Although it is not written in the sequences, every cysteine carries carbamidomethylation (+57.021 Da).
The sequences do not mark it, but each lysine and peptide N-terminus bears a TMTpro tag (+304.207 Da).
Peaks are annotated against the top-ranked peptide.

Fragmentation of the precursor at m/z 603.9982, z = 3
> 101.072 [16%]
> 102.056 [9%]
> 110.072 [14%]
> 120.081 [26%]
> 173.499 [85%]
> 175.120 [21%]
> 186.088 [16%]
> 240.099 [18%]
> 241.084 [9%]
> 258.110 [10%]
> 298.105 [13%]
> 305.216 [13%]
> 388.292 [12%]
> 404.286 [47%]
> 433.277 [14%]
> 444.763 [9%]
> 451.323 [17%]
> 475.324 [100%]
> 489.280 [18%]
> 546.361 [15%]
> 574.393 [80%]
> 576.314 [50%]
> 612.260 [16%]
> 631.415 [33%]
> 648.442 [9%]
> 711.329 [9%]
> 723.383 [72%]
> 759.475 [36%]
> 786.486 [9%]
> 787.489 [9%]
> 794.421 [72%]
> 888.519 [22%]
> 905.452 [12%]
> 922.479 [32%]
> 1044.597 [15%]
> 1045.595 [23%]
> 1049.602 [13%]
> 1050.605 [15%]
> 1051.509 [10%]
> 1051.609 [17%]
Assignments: y1 at 175.12; y4 at 489.28; y5 at 576.31; y6 at 723.38; y7 at 794.42; y8 at 922.48; b1 at 404.29; b2 at 475.32; b3 at 574.39; b4 at 631.42; b5 at 759.48; b6 at 888.52; y8-NH3 at 905.45; int GQ at 186.09; int QE-H2O at 240.10; int QE at 258.11; imm(Q) at 101.07; imm(E) at 102.06; imm(F) at 120.08; intact tag at 305.22
ID: VAVGQEQAFSVNTR (0.99)
Modifications: only the fixed ones
Chemical formula: C72[13C]7H129N21[15N]2O25
Calculated monoisotopic mass: 1808.9706 Da
From protein: Filamin-C (Flnc, Q8VHX6)
Protein positions: 979-992
Neutral mass: 1808.973 Da

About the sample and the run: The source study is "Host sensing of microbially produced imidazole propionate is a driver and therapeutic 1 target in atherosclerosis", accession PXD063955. Taxon: Mus musculus. Digested with trypsin. Spectra were acquired by HCD fragmentation; the instrument was Orbitrap Fusion.